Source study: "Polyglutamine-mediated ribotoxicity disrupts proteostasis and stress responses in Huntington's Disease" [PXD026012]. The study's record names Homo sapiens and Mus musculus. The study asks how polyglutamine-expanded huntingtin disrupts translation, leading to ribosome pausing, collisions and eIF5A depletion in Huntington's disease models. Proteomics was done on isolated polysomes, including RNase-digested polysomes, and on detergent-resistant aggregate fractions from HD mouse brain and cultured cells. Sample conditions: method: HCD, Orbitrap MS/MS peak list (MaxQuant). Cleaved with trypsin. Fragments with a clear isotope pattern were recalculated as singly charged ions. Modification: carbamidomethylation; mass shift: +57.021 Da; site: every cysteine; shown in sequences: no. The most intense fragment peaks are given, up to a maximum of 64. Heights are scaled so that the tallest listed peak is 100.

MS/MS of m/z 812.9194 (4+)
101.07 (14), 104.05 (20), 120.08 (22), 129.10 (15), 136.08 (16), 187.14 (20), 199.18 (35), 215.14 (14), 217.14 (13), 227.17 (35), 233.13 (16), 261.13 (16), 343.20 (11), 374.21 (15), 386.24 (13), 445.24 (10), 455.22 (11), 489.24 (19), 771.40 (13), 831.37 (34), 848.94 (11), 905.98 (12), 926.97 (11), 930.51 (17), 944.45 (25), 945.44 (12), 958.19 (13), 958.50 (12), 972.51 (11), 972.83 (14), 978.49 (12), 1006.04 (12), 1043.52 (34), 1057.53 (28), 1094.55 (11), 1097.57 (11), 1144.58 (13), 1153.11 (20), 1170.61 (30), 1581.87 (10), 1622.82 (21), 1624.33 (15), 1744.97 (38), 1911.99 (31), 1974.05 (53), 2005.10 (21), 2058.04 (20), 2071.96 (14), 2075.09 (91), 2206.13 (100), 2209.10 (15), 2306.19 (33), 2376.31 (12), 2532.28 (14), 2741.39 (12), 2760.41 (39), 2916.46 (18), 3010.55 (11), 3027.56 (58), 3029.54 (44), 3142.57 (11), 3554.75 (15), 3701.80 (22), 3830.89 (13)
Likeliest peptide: M(ox)LLDPMGGIVMTNDGNAILREIQVQHPAAK
Confidence: strong, 90%
Runners-up: none in contention
Chemical formula: C139H234N40O43S3 | Theoretical neutral mass: 3247.6516 Da | Precursor error: -0.9 ppm | Intensity explained: 47% | Order not fixed by the main ion series: M1-L2, P5-G8, G15-H26, P27-K30
Matched peaks:
101.07 imm. Q
104.05 imm. M
129.10 y1-H2O
199.18 internal LL-CO
227.17 internal LL
233.13 a2
261.13 b2
374.21 b3
386.24 y4
489.24 b4
831.37 b8
930.51 y17++
944.45 b9
1043.52 b10
1144.58 y21-NH3++
1153.11 y21++
1744.97 y16
1974.05 y18
2075.09 y19
2206.13 y20
2760.41 y26